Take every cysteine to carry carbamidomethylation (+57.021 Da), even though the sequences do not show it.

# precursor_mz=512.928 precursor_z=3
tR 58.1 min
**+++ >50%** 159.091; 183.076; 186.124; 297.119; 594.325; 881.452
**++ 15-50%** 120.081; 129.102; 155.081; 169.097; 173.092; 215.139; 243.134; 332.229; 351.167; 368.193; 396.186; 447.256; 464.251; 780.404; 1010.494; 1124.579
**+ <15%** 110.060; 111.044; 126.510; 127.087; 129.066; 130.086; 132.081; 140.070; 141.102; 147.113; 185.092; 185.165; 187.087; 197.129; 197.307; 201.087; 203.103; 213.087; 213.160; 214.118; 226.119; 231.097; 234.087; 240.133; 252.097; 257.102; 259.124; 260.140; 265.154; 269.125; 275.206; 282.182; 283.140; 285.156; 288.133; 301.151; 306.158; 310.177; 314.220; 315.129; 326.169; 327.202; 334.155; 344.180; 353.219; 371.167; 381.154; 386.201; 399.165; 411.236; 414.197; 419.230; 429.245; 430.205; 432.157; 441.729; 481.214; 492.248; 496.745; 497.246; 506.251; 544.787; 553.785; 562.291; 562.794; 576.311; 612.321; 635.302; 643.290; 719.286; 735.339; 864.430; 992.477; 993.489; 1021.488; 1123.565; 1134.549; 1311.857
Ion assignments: y1 +K = 147.113, y2 +K = 275.206, y3 +G = 332.229, y4 +D = 447.256, y5 +F = 594.325, y6 +W = 780.404, y7 +T = 881.452, y8 +E = 1010.494, y9 +L = 1123.565, y9++ = 562.291, b2 +EA = 201.087, b3 +N = 315.129, b4 +V = 414.197, y1-H2O = 129.102, y1-NH3 = 130.086, y3-H2O = 314.220, y4-H2O = 429.245, y5-H2O = 576.311, y7-NH3 = 864.430, y8-H2O = 992.477, y8-H2O++ = 496.745, y9-NH3++ = 553.785, b2-H2O = 183.076, b3-H2O = 297.119, b4-H2O = 396.186, a2 = 173.092, a4 = 386.201, VL-CO internal = 185.165, GK internal = 186.124, ET-CO internal = 203.103, ET-H2O internal = 213.087, VL internal = 213.160, NV internal = 214.118, LE-CO internal = 215.139, ET internal = 231.097, LE internal = 243.134, TW-CO internal = 260.140, ANV internal = 285.156, TW internal = 288.133, DGK internal = 301.151, WF-CO internal = 306.158, LET-H2O internal = 326.169, NVL internal = 327.202, WF internal = 334.155, LET internal = 344.180, imm. F = 120.081, imm. W = 159.091
Proposed sequence: EANVLETWFDGKK
ID confidence: 0.99
Lower-ranked matches: none in contention
Formula: C70H105N17O22
Theoretical neutral mass: 1535.7620 Da
Share of listed intensity explained: 72%
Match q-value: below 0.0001
Protein's organism: Sordaria macrospora
Residues the ladder does not order: E1-A2

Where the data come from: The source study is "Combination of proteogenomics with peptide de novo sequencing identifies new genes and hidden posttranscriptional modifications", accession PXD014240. The material is from Sordaria macrospora. Conditions of this sample: strain: R19027 (wild type); genotype: wild type; genome: PRJNA391581; material: mycelium; time: 7 days; medium: BMM liquid medium; method: trypsin digestion, pH 8. The peptides result from digestion with trypsin.